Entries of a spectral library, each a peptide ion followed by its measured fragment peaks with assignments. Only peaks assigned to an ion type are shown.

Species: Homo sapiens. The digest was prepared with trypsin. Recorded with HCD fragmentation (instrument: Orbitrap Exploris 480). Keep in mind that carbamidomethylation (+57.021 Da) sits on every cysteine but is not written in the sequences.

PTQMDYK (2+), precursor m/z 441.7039
mz 129.102 intens 57 [y1-18], mz 130.086 intens 12 [y1-17], mz 136.076 intens 21 [immonium Y]
mz 147.113 intens 28 [y1], mz 171.112 intens 38 [a2], mz 199.108 intens 20 [b2]
mz 292.164 intens 8 [y2-18], mz 309.156 intens 15 [b3-18], mz 310.175 intens 100 [y2]
mz 327.165 intens 15 [b3], mz 375.134 intens 9 [int QMD], mz 425.200 intens 11 [y3]
mz 476.178 intens 14 [int TQMD], mz 556.235 intens 26 [y4], mz 573.232 intens 34 [b5]
mz 666.291 intens 8 [y5-18], mz 684.298 intens 37 [y5], mz 785.346 intens 85 [y6]
Probability: 0.99